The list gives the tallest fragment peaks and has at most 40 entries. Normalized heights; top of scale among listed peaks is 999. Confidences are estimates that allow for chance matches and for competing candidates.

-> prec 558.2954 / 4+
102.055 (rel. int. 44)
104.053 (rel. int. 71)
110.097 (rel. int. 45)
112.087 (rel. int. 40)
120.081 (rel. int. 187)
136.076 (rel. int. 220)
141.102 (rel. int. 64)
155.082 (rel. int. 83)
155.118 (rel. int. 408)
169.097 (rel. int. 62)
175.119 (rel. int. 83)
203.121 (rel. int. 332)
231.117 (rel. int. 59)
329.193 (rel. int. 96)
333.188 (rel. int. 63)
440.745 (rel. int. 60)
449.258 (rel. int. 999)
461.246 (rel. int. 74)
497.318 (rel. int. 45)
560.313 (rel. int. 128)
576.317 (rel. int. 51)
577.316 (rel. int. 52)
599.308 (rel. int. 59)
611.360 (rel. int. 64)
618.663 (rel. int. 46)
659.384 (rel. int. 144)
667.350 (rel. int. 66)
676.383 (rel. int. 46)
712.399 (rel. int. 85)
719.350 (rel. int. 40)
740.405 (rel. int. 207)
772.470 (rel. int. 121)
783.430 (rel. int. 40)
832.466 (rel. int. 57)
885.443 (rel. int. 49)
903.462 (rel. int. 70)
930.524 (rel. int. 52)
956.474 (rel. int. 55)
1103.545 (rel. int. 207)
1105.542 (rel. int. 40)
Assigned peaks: 449.258 -> y8²⁺ | 203.121 -> a2 | 120.081 -> F immonium | 329.193 -> y3 | 712.399 -> y6-NH3 | 155.082 -> internal-PG | 175.119 -> y1 | 104.053 -> M immonium | 667.350 -> y18³⁺ | 141.102 -> internal-PA-CO | 169.097 -> internal-PA | 440.745 -> y8-NH3²⁺ | 599.308 -> y5-NH3 | 231.117 -> b2 | 1105.542 -> b10 | 112.087 -> R-NH3 immonium | 783.430 -> y7-NH3
Top hit: VMFATNRPSTLDPALMRPGR
Estimated probability: 90%
Alternative assignments: none
Modified residues: none; Molecular formula: C96H160N30O27S2; Calculated mass: 2229.1511 Da; Mass error: +0.6 ppm; Explained intensity: 51%; Protein match: 26S proteasome regulatory subunit 7 homolog (rpt-1, Q7SDQ8); Residues: 323-342; Species: Neurospora crassa; Precursor neutral mass: 2229.152 Da; Residues the ladder does not order: V1-M2, F3-T10, L11-D12, P13-R17, P18-G19

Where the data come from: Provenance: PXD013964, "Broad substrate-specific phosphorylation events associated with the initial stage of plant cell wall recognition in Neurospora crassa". In terms of species, the sample is from Neurospora crassa. Conditions of this sample: strain: FGSC 2489; genotype: wild type; medium: Vogel's salts, pre-grown on 2% sucrose; treatment: D-galacturonic acid + L-rhamnose; dose: 1 mM each; time: 2 minute. The enzyme used for digestion was trypsin. Recorded on Q Exactive.